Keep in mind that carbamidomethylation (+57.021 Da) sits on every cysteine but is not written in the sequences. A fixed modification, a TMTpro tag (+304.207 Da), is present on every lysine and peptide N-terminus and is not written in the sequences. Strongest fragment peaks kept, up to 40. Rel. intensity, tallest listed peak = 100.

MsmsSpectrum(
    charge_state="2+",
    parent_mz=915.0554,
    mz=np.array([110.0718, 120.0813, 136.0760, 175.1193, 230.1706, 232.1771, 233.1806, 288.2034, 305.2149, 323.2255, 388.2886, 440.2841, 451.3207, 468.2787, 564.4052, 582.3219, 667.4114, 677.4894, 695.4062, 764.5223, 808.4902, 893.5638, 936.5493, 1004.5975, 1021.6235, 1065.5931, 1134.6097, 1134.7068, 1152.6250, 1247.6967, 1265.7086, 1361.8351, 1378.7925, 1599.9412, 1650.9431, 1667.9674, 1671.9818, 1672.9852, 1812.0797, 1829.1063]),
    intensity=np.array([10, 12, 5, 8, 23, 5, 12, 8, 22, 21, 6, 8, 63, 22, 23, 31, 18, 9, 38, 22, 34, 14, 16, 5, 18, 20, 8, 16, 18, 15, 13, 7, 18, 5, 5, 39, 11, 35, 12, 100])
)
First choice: YNILQESLIK 99%
PTMs: only the fixed ones | Calculated mass: 1828.0955 Da | Precursor error: +0.4 ppm | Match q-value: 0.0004 | Source protein: Myotubularin-related protein 9 (MTMR9, A0A9F2R5T2) | Location: 272-281 | Measured neutral mass: 1828.096 Da | Stretches of unproven order: none
Explained peaks: [(451.3207, "y1"), (564.4052, "y2"), (677.4894, "y3"), (764.5223, "y4"), (893.5638, "y5"), (1021.6235, "y6"), (1134.7068, "y7"), (1361.8351, "y9"), (468.2787, "b1"), (582.3219, "b2"), (695.4062, "b3"), (808.4902, "b4"), (936.5493, "b5"), (1065.5931, "b6"), (1152.6250, "b7"), (1265.7086, "b8"), (1378.7925, "b9"), (1004.5975, "y6-NH3"), (1134.6097, "b7-H2O"), (1247.6967, "b8-H2O"), (440.2841, "a1"), (667.4114, "a3"), (1829.1063, "parent"), (136.0760, "imm(Y)"), (305.2149, "cleaved tag")]

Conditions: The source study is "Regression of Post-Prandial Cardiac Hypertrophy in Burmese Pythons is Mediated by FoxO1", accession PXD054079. organism=Python bivittatus. Conditions of this sample: material: heart ventricle tissue; mixed: pooled feeding timepoints (TMT multiplex). Digested with trypsin. Mass spectrometer used: Q Exactive HF-X. Fragment m/z values are singly charged equivalents where a charge could be assigned, and as recorded otherwise.